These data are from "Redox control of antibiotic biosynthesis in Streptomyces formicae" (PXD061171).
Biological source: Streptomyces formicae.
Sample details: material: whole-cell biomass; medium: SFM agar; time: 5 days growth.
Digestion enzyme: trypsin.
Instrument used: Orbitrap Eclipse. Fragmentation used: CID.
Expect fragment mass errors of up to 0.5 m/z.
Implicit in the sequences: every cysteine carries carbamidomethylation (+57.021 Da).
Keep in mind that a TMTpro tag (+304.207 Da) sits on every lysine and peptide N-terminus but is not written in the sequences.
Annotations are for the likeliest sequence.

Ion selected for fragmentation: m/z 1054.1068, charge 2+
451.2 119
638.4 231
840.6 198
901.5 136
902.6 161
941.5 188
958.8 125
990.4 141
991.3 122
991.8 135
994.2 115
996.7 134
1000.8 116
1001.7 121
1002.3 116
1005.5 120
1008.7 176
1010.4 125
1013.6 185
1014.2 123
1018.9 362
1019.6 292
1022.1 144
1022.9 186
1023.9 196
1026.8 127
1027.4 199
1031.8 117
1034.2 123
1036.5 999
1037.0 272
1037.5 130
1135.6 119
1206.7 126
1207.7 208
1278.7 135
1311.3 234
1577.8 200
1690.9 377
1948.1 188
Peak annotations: {"1135.6": "y10", "1206.7": "y11", "901.5": "b6"}
ID: IIGELAAGQLYVSELAR
Match confidence: low
Runners-up: none
Measured neutral mass: 2106.199 Da